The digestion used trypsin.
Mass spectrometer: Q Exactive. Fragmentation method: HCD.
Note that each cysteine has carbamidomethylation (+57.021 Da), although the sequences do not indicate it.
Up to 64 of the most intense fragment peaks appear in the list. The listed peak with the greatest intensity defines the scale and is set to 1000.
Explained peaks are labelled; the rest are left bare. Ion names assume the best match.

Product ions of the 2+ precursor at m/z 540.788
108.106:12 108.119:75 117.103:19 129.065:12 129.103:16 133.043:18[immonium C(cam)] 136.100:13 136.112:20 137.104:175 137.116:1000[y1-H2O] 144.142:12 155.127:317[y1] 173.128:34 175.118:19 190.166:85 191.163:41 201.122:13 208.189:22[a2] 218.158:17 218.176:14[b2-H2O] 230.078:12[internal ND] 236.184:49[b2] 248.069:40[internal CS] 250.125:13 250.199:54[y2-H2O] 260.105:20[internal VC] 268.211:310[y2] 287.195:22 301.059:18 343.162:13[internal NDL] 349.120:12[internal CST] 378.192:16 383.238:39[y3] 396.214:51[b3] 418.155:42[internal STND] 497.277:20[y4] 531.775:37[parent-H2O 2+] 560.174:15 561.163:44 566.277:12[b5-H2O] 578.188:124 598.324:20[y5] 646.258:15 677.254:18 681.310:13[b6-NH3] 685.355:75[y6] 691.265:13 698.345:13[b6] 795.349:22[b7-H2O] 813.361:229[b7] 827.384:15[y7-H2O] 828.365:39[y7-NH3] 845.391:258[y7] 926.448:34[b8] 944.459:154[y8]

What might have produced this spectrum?
K[Label:13C(6)15N(2)]VCSTNDLK[Label:13C(6)15N(2)] (0.99)

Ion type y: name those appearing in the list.
y1, y2, y3, y4, y5, y6, y7 and y8.